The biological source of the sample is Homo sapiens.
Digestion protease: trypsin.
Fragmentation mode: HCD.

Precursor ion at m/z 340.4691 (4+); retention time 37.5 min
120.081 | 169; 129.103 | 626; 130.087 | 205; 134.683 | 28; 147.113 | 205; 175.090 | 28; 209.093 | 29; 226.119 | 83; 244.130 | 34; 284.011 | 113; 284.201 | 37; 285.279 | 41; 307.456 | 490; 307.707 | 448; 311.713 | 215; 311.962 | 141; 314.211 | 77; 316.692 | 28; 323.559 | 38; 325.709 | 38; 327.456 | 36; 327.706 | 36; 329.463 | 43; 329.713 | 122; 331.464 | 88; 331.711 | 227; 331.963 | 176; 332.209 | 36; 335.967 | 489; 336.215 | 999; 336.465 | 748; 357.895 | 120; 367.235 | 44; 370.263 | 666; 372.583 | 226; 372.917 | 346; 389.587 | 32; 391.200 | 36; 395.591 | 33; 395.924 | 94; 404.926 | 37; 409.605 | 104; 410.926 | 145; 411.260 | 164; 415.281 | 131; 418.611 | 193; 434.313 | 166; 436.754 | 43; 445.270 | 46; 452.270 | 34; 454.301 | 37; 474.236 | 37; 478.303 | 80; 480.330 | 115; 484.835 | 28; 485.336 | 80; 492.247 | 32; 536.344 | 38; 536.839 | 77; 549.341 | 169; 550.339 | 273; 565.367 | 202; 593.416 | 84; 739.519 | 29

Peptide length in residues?
11 residues in total.

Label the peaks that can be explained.
147.113 = y1 +K, 739.519 = y6, 370.263 = y6^2, 434.313 = y7^2 +K, 484.835 = y8^2 +T, 323.559 = y8^3, 372.583 = y9^3 +F, 415.281 = y10^3 +K, 311.713 = y10^4, 244.130 = b2 +DK, 391.200 = b3 +F, 492.247 = b4 +T, 445.270 = b7^2 +KLR, 550.339 = b9^2 +PL, 404.926 = b10^3 +I, 129.103 = y1-18, 130.087 = y1-17, 226.119 = b2-18, 474.236 = b4-18, 436.754 = b7-17^2, 335.967 = precursor-18^4, 336.215 = precursor-17^4, 480.330 = internal LRPL, 120.081 = imm F, 311.962 = y10^4+i, 336.465 = precursor-17^4+i

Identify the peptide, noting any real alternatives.
1. DKFTKLRPLIK (almost certain, 99%)